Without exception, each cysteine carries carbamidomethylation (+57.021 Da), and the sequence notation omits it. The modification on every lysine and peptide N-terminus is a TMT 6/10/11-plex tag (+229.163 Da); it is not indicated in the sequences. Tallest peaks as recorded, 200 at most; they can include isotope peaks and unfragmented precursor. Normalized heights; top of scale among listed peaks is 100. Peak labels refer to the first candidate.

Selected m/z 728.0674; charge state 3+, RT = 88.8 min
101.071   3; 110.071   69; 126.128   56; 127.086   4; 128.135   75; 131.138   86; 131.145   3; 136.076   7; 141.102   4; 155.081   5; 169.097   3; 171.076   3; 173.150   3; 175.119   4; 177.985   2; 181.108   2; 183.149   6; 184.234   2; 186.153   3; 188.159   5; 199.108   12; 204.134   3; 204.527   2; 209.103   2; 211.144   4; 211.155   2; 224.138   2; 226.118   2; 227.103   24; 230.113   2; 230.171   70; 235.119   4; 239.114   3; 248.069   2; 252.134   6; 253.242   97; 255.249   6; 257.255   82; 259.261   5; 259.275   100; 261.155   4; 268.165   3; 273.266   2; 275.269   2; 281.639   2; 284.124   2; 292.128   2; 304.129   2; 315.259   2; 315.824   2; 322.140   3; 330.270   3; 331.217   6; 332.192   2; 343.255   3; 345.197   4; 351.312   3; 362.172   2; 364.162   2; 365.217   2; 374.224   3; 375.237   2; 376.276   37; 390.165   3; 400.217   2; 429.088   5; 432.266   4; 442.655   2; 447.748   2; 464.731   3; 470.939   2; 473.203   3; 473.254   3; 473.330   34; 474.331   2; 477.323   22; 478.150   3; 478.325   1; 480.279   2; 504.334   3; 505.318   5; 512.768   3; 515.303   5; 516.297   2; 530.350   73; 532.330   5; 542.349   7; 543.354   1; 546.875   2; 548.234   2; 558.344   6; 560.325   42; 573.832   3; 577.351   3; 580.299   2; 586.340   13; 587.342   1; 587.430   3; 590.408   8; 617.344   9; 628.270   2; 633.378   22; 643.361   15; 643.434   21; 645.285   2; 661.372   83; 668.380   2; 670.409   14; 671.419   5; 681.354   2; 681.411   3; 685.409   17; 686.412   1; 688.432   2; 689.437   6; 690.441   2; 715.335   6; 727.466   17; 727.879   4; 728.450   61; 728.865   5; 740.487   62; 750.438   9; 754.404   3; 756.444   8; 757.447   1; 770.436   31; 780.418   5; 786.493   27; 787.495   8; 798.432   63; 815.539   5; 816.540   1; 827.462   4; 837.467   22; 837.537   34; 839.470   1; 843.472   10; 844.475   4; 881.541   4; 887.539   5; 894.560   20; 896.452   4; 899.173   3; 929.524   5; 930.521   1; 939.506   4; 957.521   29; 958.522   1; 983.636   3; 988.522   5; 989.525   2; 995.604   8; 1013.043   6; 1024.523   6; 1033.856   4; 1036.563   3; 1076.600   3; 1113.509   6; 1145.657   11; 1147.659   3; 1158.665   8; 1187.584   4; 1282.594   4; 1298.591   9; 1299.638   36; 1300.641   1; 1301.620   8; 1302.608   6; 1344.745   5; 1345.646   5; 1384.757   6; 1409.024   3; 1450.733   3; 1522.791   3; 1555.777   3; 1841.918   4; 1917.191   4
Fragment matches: reporter ion 131.138 | b4 661.372 | reporter ion 128.135 | y3 530.350 | cleaved tag 230.171 | immonium H 110.071 | b5 798.432 | y5 740.487 | reporter ion 126.128 | b3 560.325 | y1 376.276 | y2 473.330 | y6 837.537 | a5 770.436 | internal PE 227.103 | a4 633.378 | y4 643.434 | y7 894.560 | b4-H2O 643.361 | internal PE-CO 199.108 | y8 995.604 | y9 1158.665 | immonium Y 136.076 | b7 1024.523 | internal PL-CO 183.149 | internal GPP 252.134 | y11 1384.757 | b1 331.217 | a3 532.330 | internal GP 155.081 | b5-H2O 780.418 | b10 1345.646 | internal GP-CO 127.086 | internal HP 235.119 | internal PL 211.144 | b2 432.266 | b8 1187.584 | reporter ion 131.145 | b7++ 512.768 | immonium Q 101.071 | internal PLG 268.165 | internal YTG 322.140 | internal PEY 390.165 | internal TH 239.114 | internal HPE 364.162 | y2 13C 474.331 | internal PEYTG 548.234 | internal PEYTGP 645.285 | internal GPPL 365.217 | internal YTG-H2O 304.129 | internal TQ 230.113
Best hit: TTQTHPEYTGPPLGPK (confidence 0.99)
Formula: C93[13C]8H158N22[15N]2O29
Theoretical neutral mass: 2181.1836 Da
Mass error: -1.5 ppm
Share of listed intensity explained: 53%
Bonds covered: 14 of 15
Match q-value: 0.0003
Neutral mass: 2181.180 Da
Order not shown by the fragments: P6-E7

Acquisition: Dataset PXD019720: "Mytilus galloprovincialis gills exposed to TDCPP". organism=Mytilus galloprovincialis. Sample conditions: run type: fraction series; material: gills; mixed conditions: control, solvent control (acetone) and TDCPP 10 µg/L at 7 and 28 days; extract: high pH reversed-phase peptide fraction; fraction: fraction 5. Protease for the digest: trypsin. Run on LTQ Orbitrap Elite.